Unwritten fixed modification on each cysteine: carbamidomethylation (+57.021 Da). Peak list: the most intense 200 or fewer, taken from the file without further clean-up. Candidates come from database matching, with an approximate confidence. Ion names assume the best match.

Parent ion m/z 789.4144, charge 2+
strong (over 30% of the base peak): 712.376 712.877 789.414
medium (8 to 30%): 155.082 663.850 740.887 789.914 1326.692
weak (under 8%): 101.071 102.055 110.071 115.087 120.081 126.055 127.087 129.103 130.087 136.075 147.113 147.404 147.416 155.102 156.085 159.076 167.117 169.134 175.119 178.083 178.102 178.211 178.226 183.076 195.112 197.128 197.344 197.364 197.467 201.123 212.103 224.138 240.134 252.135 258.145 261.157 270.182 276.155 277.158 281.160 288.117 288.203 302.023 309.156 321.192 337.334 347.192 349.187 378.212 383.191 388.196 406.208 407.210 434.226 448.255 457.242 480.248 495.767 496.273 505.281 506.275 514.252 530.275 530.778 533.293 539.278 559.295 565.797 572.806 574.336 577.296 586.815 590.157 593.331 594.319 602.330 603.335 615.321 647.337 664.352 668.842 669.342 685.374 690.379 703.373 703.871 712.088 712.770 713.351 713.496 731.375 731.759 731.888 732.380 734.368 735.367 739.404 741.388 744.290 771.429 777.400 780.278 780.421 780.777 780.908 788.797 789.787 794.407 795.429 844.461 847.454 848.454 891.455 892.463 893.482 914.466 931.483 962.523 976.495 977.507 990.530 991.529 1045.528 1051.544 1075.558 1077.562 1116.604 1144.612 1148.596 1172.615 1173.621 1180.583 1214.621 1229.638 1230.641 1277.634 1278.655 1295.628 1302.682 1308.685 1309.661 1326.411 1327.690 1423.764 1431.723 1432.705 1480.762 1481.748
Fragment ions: 102.055 is imm E, 127.087 is a2, 129.103 is y1-H2O, 130.087 is y1-NH3, 147.113 is y1, 155.082 is b2, 156.085 is b2 13C, 159.076 is internal SA, 167.117 is internal PP-CO, 169.134 is internal PV-CO, 195.112 is internal PP, 197.128 is internal PV, 201.123 is internal IS, 224.138 is a3, 252.135 is b3, 258.145 is y2-H2O, 276.155 is y2, 277.158 is y2 13C, 288.117 is internal SAE, 309.156 is internal GPPG, 321.192 is a4, 347.192 is y3, 349.187 is b4, 378.212 is a5, 383.191 is internal GPVE, 388.196 is b5-H2O, 406.208 is b5, 407.210 is b5 13C, 434.226 is y4, 448.255 is internal PPGPV, 480.248 is internal PGPVE, 533.293 is y5, 574.336 is a7, 577.296 is internal PPGPVE, 586.815 is y11(2+), 593.331 is internal PGPVEI, 602.330 is b7, 603.335 is b7 13C, 615.321 is y12(2+), 647.337 is y6, 663.850 is y13(2+), 664.352 is y13(2+) 13C, 703.373 is y14-H2O(2+), 703.871 is y14-H2O(2+) 13C, 712.376 is y14(2+), 712.877 is y14(2+) 13C, 731.375 is b8, 731.888 is y15-H2O(2+), 732.380 is b8 13C, 734.368 is y7, 735.367 is y7 13C, 740.887 is y15(2+), 741.388 is y15(2+) 13C, 789.414 is precursor(2+), 789.914 is precursor(2+) 13C, 844.461 is b9, 847.454 is y8, 848.454 is y8 13C, 931.483 is b10, 976.495 is y9, 1045.528 is b11, 1075.558 is y10, 1172.615 is y11, 1173.621 is y11 13C, 1229.638 is y12, 1230.641 is y12 13C, 1302.682 is b14, 1308.685 is y13-H2O, 1309.661 is y13-NH3, 1326.692 is y13, 1327.690 is y13 13C, 1431.723 is b15, 1480.762 is y15
Candidate: PGPPGPVEISNVSAEK (prob. 0.99)
Monoisotopic mass: 1576.8097 Da
Precursor error: +2.9 ppm
Neutral mass: 1576.814 Da
Order not fixed by the main ion series: none

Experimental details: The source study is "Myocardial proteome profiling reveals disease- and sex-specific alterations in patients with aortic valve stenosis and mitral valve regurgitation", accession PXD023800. Sample from Homo sapiens. The proteins had been digested by trypsin. Which fragmentation method? HCD.